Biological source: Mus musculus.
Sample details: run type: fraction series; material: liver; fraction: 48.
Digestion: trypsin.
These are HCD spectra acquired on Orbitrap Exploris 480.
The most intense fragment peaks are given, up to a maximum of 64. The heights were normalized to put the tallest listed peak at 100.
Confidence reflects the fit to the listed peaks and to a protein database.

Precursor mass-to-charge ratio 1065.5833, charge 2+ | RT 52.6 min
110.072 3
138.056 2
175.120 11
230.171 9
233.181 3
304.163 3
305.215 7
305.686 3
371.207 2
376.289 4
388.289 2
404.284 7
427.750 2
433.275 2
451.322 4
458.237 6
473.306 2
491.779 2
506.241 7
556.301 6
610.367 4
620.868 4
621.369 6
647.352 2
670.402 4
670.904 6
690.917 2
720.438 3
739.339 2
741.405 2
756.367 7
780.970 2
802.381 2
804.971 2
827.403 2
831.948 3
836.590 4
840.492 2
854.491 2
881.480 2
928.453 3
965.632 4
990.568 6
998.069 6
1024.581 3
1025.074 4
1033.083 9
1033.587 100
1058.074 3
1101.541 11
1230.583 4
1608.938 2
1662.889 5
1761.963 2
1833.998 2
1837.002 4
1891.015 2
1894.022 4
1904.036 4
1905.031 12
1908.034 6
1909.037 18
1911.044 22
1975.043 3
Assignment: [+304.2071]-VK[+304.2071]EGMNIVEAM[+15.9949]ER
Probability correct: 0.90
PTMs: a TMTpro tag on the N-terminus, a TMTpro tag on K2 and oxidation on M11; Calculated mass: 2129.1470 Da; Error: +2.4 ppm; Matched intensity: 45%; Protein's organism: Mus musculus; Order not fixed by the main ion series: G4-I7, V8-E9
Explained peaks:
y_1	175.12
y_2	304.16
intact tag	305.22
a_1	376.29
b_1	404.28
y_4-CH4SO	458.24
b_7++	690.92
b_9++	804.97
b_2	836.59
b_10++	840.49
b_3	965.63
precursor-CH4SO++	1033.59
y_10-CH4SO	1101.54
y_11-CH4SO	1230.58
b_9	1608.94
y_12-CH4SO	1662.89